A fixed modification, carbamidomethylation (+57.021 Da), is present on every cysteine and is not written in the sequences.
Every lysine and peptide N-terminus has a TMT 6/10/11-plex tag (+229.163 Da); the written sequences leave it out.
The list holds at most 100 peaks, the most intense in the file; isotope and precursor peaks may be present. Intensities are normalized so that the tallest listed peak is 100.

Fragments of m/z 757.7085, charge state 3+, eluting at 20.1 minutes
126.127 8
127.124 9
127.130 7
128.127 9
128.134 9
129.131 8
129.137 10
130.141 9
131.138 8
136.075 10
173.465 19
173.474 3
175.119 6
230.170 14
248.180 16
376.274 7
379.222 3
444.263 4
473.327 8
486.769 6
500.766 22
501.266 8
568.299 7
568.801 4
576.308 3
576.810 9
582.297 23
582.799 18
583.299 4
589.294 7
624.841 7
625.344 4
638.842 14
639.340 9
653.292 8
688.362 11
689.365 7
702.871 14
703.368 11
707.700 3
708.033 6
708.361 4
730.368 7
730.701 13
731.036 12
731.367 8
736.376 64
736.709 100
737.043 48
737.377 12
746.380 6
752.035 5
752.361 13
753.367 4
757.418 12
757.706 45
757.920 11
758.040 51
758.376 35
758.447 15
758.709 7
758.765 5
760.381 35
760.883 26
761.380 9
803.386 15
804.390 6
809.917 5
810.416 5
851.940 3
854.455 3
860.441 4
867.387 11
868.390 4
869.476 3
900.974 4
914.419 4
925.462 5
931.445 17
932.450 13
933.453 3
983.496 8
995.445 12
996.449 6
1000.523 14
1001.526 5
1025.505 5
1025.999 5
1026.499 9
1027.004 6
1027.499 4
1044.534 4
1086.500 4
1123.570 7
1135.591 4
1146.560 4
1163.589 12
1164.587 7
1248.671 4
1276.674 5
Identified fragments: 736.709 [precursor-CH4SO^3 iso1] | 736.376 [precursor-CH4SO^3] | 758.040 [precursor^3 iso1] | 737.043 [precursor-CH4SO^3 iso2] | 757.706 [precursor^3] | 758.376 [precursor^3 iso2] | 760.381 [b11^2] | 760.883 [b11^2 iso1] | 582.297 [b8^2] | 500.766 [b7^2] | 582.799 [b8^2 iso1] | 931.445 [y8-CH4SO] | 803.386 [y7-CH4SO] | 230.170 [tag ion] | 638.842 [b9^2] | 1000.523 [b7] | 702.871 [b10^2] | 752.361 [y6] | 932.450 [y8-CH4SO iso1] | 1163.589 [b8] | 995.445 [y8] | 737.377 [precursor-CH4SO^3 iso3] | 703.368 [b10^2 iso1] | 867.387 [y7] | 688.362 [y6-CH4SO] | 129.137 [reporter ion] | 136.075 [Y immonium] | 127.124 [reporter ion] | 128.134 [reporter ion] | 130.141 [reporter ion] | 639.340 [b9^2 iso1] | 128.127 [reporter ion] | 761.380 [b11^2 iso2] | 129.131 [reporter ion] | 126.127 [reporter ion] | 501.266 [b7^2 iso1] | 131.138 [reporter ion] | 653.292 [y5] | 983.496 [b7-NH3] | 589.294 [y5-CH4SO] | 127.130 [reporter ion] | 758.709 [precursor^3 iso3] | 1164.587 [b8 iso1] | 689.365 [y6-CH4SO iso1] | 175.119 [y1] | 996.449 [y8 iso1] | 804.390 [y7-CH4SO iso1] | 1001.526 [b7 iso1] | 1276.674 [b9] | 752.035 [precursor-NH3^3] | 809.917 [b12^2] | 810.416 [b12^2 iso1] | 868.390 [y7 iso1] | 1248.671 [a9] | 1044.534 [y9-CH4SO] | 1146.560 [b8-NH3] | 753.367 [y6 iso1] | 583.299 [b8^2 iso2] | 1135.591 [a8] | 860.441 [b13^2] | 933.453 [y8-CH4SO iso2] | 379.222 [b4^2] | 854.455 [b6-NH3]
Putative peptide: LREEGGEYIQDVTEM(ox)TR (prob. 0.99)
PTMs: oxidation on M15
Theoretical neutral mass: 2270.1052 Da
Precursor mass error: -0.7 ppm
Share of listed intensity explained: 78%
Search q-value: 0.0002
Residues the ladder does not order: L1-E4, G5-E7, E14-T16

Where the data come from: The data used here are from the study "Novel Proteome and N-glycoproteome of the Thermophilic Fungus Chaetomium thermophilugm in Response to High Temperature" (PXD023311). Organism: Thermochaetoides thermophila. Recorded for this sample: strain: CGMCC 3.17990; material: mycelium; medium: CCM medium; time: 3 days growth; temperature: 30, 50 and 55 °C mixed in one TMT set; fraction: 3. The digest was prepared with trypsin. Peptides were fragmented with HCD and the spectra were recorded on Q Exactive Plus.